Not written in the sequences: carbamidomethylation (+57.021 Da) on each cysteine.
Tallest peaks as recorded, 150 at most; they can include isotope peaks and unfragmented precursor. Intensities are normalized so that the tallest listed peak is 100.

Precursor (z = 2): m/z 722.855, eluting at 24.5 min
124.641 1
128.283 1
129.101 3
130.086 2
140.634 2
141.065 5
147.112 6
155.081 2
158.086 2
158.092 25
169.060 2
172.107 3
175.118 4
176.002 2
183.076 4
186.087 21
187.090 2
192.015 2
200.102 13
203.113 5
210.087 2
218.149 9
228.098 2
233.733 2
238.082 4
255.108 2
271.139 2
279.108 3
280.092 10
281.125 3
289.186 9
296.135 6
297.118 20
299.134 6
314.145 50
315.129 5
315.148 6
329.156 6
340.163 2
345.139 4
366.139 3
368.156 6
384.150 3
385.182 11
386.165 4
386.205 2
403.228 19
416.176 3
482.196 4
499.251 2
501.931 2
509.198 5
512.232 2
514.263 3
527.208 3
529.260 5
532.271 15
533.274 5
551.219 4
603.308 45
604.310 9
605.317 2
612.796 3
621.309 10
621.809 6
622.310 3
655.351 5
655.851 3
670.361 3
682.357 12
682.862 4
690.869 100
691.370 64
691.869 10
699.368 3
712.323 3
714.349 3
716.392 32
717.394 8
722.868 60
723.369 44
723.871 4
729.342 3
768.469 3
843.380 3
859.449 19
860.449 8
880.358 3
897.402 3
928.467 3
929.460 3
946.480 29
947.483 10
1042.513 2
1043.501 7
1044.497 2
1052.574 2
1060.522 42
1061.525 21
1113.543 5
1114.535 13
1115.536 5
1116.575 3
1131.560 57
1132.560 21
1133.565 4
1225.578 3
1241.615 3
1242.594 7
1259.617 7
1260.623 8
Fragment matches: 147.11 y1 +K; 218.15 y2 +A; 289.19 y3 +A; 403.23 y4 +N; 532.27 y5 +E; 603.31 y6 +A; 716.39 y7 +I; 859.45 y8 +E(+14.02); 946.48 y9 +S; 1060.52 y10 +N; 1131.56 y11 +A; 1259.62 y12 +Q; 186.09 b2 +NA; 314.15 b3 +Q; 385.18 b4 +A; 129.10 y1-H2O; 130.09 y1-NH3; 386.21 y4-NH3; 514.26 y5-H2O; 699.37 y7-NH3; 928.47 y9-H2O; 1042.51 y10-H2O; 1043.50 y10-NH3; 1113.54 y11-H2O; 1114.54 y11-NH3; 1241.62 y12-H2O; 1242.59 y12-NH3; 621.31 y12-H2O²⁺; 169.06 b2-NH3; 296.14 b3-H2O; 297.12 b3-NH3; 368.16 b4-NH3; 482.20 b5-NH3; 158.09 a2; 172.11 internal AQ-CO; 200.10 internal AQ; 271.14 internal AQA; 315.13 internal AEN; 345.14 internal NSE(+14.02); 386.17 internal AENA; 416.18 internal ANSE(+14.02); 187.09 b2 iso1; 315.15 b3 iso1; 533.27 y5 iso1; 604.31 y6 iso1; 605.32 y6 iso2; 621.81 y12-H2O²⁺ iso1; 622.31 y12-H2O²⁺ iso2; 717.39 y7 iso1; 860.45 y8 iso1; 947.48 y9 iso1; 1044.50 y10-NH3 iso1; 1061.53 y10 iso1; 1115.54 y11-NH3 iso1; 1132.56 y11 iso1; 1133.57 y11 iso2; 1260.62 y12 iso1
Top hit: NAQANSE(+14.02)IAENAAK
How sure: high, 90%
PTMs: methylation on E7 | Molecular formula: C58H97N19O24 | Calculated mass: 1443.6954 Da | Intensity explained: 59% | Cleavages seen: 12 of 13 | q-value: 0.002 | Protein's organism: Flavobacterium johnsoniae | Precursor neutral mass: 1443.695 Da | Residues whose order the peaks leave open: N1-A2

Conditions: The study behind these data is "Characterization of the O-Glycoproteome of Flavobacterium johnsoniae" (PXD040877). Species of origin: Flavobacterium johnsoniae UW101. Sample conditions: strain: UW101; extract: SDS-PAGE gel bands, trypsin digest. Protease for the digest: trypsin. Tandem mass spectra were obtained on Orbitrap Fusion Lumos.